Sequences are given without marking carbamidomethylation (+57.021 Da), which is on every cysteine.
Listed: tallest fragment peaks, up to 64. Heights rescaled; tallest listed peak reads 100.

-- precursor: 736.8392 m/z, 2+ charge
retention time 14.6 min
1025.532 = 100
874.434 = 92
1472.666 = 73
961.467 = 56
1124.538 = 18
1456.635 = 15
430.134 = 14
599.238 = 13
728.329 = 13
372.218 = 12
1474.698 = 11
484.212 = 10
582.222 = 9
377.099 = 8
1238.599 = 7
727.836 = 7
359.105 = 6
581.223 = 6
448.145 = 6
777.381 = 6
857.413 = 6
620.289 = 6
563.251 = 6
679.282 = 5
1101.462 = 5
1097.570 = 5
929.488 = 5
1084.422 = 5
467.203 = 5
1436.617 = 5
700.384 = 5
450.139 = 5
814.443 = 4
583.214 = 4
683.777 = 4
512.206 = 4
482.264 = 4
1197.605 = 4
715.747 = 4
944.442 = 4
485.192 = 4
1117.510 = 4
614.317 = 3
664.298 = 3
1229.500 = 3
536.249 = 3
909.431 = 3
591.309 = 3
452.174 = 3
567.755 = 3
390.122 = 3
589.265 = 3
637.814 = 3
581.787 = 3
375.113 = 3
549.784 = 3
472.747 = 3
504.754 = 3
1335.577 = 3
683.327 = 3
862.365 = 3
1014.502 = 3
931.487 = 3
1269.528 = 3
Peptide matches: {"FSNYSPYNQPQK": 0.99}
Modifications: none; Formula: C67H93N17O21; Mass error: -6.3 ppm; Matched intensity: 56%; Protein's organism: Periconia digitata; Specificity: one end was not made by the enzyme
Fragment ions:
m/z 372.218: y3
m/z 452.174: int. SNYS
m/z 482.264: y4-H2O
m/z 484.212: a4
m/z 512.206: b4
m/z 581.223: b5-H2O
m/z 582.222: b5-NH3
m/z 599.238: b5
m/z 614.317: y5
m/z 679.282: b6-NH3
m/z 727.836: precursor-H2O^2
m/z 728.329: precursor-NH3^2
m/z 777.381: y6
m/z 857.413: y7-NH3
m/z 874.434: y7
m/z 944.442: y8-NH3
m/z 961.467: y8
m/z 1084.422: b9-NH3
m/z 1101.462: b9
m/z 1124.538: y9
m/z 1238.599: y10
m/z 1472.666: precursor

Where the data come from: The sample material stems from Periconia digitata. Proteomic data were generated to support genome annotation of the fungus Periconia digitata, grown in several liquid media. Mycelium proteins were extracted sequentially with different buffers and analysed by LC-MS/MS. Recorded for this sample: strain: Y3 (CNCM I-4278); material: mycelium. Digestion protease: trypsin. Mass spectrometer used: timsTOF Pro.